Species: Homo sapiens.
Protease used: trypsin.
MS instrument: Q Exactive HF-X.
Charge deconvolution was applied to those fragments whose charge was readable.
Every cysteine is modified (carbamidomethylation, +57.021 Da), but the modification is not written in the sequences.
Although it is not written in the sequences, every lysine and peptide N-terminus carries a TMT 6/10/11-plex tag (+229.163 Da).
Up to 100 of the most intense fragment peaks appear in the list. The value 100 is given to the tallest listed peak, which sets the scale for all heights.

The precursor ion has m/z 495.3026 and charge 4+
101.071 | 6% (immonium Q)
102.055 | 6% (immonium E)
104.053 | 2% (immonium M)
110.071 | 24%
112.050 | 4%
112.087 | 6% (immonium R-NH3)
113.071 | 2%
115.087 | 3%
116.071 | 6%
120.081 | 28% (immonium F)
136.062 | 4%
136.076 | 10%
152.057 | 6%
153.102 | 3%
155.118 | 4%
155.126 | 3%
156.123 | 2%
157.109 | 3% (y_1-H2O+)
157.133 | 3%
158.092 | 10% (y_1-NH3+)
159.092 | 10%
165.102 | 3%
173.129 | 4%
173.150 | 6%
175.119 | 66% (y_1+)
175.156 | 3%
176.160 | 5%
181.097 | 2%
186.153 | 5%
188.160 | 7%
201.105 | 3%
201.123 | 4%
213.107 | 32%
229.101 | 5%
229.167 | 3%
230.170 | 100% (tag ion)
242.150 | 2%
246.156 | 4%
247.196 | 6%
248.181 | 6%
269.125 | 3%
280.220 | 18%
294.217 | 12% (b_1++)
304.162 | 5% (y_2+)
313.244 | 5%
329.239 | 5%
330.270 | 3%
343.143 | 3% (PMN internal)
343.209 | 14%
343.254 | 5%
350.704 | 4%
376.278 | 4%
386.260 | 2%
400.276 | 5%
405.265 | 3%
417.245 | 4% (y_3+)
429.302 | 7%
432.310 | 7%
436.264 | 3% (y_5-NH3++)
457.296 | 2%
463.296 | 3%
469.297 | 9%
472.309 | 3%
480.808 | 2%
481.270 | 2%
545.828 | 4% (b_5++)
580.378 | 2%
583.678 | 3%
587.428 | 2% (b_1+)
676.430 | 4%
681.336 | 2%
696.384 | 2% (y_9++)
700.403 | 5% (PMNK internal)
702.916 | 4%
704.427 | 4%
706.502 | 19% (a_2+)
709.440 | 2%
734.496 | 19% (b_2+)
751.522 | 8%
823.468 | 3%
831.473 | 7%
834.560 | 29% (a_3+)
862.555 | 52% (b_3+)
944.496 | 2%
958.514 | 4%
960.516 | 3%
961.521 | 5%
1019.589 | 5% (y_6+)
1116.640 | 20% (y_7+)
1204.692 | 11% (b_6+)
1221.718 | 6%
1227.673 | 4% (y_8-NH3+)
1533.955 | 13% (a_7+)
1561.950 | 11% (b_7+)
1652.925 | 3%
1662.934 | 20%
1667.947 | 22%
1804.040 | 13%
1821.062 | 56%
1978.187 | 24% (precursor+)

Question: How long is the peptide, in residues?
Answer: Peptide length = 10 residues.

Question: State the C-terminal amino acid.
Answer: R (arginine).

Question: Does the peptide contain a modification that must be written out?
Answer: None to report.

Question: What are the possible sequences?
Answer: KFQPMNKIER (firm)

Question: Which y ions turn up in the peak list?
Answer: y1, y2, y3, y6, y7 and y9.

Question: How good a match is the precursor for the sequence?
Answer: The error is +0.5 ppm relative to the theoretical m/z of 495.3023.